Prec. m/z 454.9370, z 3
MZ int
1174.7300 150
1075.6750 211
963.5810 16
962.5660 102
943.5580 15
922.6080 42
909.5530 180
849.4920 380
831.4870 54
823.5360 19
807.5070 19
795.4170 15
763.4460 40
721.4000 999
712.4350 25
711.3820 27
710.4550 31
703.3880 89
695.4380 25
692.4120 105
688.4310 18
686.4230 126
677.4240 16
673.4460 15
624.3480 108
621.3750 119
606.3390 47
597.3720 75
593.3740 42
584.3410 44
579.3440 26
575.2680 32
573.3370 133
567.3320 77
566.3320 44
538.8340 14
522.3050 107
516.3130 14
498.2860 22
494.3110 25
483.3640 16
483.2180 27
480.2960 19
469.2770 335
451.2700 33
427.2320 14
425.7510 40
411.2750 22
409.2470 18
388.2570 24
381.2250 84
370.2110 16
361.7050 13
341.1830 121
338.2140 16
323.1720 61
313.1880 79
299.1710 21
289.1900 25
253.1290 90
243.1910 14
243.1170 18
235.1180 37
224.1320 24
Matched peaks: 253.1290 (y(2) +PH); 381.2250 (y(3) +K); 480.2960 (y(4) +V); 567.3320 (y(5) +S); 624.3480 (y(6) +G); 721.4000 (y(7) +P); 849.4920 (y(8) +K); 962.5660 (y(9) +I); 1075.6750 (y(10) +I); 1174.7300 (y(11) +V); 235.1180 (y(2)-H2O); 606.3390 (y(6)-H2O); 703.3880 (y(7)-H2O); 831.4870 (y(8)-H2O); 313.1880 (b(6)-NH3++); 341.1830 (PGSV internal); 370.2110 (KPGS internal); 469.2770 (PGSVK internal); 566.3320 (PGSVKP internal)
Proposed sequence: GMVIIKPGSVKPH
Confidence: 99%
Alternative assignments: none close
Mods: none
Precursor error: +2.8 ppm
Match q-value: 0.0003
Source protein: Elongation factor Tu (tuf, A5FIJ9)
Position in protein: 291-303
Organism: Flavobacterium johnsoniae
Peptide ends: one end was not made by the enzyme

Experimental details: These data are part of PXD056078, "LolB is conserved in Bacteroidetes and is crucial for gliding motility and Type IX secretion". Species: Flavobacterium johnsoniae. Proteins were proteolysed with trypsin. These spectra were measured on timsTOF Pro.